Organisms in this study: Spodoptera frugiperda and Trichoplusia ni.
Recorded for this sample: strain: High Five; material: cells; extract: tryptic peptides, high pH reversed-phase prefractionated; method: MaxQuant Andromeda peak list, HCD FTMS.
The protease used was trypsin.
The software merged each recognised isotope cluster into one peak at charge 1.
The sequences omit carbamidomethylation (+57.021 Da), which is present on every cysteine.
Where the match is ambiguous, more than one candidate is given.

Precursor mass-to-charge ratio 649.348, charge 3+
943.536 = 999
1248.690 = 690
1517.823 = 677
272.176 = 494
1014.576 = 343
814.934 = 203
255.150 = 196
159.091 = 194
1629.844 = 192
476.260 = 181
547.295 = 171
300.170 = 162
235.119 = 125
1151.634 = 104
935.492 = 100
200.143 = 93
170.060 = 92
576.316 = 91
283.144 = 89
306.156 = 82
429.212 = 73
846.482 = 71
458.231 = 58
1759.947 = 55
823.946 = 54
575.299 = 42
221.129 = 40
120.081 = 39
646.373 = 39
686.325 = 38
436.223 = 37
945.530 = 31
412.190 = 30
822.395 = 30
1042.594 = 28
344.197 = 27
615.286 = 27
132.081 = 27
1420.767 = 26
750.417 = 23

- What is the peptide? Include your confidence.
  {"WLEPTAPHAPSLVAPFGR": "firm"}

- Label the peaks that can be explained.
  120.08 immonium F, 159.09 immonium W, 235.12 internal PH, 272.18 a_2, 300.17 b_2, 306.16 internal APH, 429.21 b_3, 476.26 y_4, 547.30 y_5, 576.32 y_11^2+, 646.37 y_6, 750.42 y_15-H2O^2+, 814.93 y_16-H2O^2+, 846.48 y_8, 943.54 y_9, 1014.58 y_10, 1151.63 y_11, 1248.69 y_12, 1420.77 y_14, 1517.82 y_15, 1629.84 y_16-NH3, 1759.95 y_17

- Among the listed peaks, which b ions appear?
  b2 and b3.

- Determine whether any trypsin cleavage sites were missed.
  No missed sites.

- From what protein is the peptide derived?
  Ecdysone 20-monooxygenase-like (LOC113499203, A0A7E5W578, Trichoplusia ni), residues 444 to 461.